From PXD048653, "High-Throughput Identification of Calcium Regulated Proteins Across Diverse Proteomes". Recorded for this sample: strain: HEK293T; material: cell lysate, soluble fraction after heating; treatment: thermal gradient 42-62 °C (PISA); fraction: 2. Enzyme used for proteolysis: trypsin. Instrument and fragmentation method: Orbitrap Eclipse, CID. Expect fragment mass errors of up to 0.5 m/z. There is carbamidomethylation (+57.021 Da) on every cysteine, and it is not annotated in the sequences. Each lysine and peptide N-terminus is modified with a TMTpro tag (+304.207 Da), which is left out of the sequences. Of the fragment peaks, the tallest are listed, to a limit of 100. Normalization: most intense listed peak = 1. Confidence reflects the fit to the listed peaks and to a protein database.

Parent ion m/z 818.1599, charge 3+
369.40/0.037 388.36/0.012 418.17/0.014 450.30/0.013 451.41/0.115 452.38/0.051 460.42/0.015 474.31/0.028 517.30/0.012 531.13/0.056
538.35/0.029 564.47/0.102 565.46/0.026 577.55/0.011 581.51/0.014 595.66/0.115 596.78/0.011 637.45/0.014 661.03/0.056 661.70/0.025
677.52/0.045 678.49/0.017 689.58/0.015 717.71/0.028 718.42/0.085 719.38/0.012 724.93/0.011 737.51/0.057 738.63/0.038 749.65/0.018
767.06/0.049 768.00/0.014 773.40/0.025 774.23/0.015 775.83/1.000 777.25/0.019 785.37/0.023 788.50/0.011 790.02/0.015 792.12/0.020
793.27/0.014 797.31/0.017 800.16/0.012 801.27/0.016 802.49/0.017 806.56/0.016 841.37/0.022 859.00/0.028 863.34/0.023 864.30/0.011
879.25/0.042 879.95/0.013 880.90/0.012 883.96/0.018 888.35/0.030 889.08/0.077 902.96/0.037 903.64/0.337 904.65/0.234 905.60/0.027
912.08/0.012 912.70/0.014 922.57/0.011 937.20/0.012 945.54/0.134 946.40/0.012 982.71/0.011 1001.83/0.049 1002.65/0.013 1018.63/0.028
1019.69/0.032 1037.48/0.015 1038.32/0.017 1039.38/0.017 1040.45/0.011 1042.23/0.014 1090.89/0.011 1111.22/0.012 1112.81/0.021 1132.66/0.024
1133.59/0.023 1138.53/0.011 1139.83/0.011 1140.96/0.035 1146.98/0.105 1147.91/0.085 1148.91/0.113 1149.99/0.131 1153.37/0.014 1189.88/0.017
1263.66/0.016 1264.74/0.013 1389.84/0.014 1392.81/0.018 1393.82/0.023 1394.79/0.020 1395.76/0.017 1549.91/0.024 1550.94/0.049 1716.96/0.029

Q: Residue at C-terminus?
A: Lysine [K].

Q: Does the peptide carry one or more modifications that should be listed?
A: No, there is none to report.

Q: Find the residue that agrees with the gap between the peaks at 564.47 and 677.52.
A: The residue mass of leucine or isoleucine (L/I) is 113.08, which matches the gap of 113.05.

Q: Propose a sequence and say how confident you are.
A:
* KPLLEMNDPELLK | 99%

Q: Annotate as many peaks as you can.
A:
mz,ion
369.40,b1++
451.41,y1+
474.31,b3++
531.13,b4++
564.47,y2+
565.46,y2+ 13C
595.66,b5++
661.03,b6++
677.52,y3+
678.49,y3+ 13C
718.42,b7++
737.51,b1+
775.83,b8++
903.64,y5+
904.65,y5+ 13C
1001.83,b12++
1018.63,y6+
1132.66,y7+
1549.91,b8+

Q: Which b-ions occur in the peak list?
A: b1, b3, b4, b5, b6, b7, b8 and b12.